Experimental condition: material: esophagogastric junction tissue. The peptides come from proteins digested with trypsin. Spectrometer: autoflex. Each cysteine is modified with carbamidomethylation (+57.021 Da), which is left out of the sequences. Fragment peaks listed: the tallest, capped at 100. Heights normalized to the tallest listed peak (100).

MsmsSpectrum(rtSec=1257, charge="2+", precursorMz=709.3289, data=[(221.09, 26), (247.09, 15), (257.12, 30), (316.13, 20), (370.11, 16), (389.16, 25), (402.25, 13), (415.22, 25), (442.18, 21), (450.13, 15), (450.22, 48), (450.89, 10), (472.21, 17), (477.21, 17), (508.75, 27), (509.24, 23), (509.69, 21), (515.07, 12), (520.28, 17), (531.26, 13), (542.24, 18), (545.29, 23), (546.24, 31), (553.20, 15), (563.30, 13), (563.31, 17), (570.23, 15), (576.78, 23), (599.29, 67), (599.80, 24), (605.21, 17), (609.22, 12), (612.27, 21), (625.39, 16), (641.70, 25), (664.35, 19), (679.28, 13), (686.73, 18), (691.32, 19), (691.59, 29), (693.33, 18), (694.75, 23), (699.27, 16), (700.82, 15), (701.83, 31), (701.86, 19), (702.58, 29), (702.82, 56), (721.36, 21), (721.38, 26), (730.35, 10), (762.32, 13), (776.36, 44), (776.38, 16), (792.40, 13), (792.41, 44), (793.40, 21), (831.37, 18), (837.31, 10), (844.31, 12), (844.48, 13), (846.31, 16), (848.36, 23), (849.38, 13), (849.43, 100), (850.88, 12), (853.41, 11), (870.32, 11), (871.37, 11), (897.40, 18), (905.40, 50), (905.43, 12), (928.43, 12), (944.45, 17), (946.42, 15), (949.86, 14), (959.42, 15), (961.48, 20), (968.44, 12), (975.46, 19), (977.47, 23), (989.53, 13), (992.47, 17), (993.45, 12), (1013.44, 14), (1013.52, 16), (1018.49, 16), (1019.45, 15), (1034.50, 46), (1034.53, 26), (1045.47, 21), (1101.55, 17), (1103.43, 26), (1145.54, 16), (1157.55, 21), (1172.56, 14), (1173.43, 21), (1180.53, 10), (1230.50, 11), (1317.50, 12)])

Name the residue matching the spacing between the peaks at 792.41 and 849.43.
A gap of 57.02 fits glycine (G), residue mass 57.02.

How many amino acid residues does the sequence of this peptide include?
It has 14 residues.

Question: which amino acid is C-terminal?
Lysine (K)

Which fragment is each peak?
y4 450.22
y5 +L 563.31
y6 +T 664.35
y7 +G 721.36
y8 +A 792.41
y9 +G 849.43
y10 +Q 977.47
y11 +G 1034.50
y12(2+) +Y 599.29
b10 968.44
y5-H2O 545.29
y11-H2O(2+) 508.75
y11-NH3(2+) 509.24
y12-NH3 1180.53
b6-NH3 609.22
b7-H2O 679.28
p-NH3(2+) 700.82
internal QGA 257.12

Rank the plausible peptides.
{"YGYGQGAGTLSTDK": "very high, 99%"}

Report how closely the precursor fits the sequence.
From the calculated m/z, 709.3333, an error of -6.3 ppm follows.

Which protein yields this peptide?
Cysteine and glycine-rich protein 1 (CSRP1, P21291), residues 71 to 84.

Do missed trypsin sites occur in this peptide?
Zero.

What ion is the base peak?
m/z 849.43 is y9: the last 9 residues (GAGTLSTDK), charge 1+.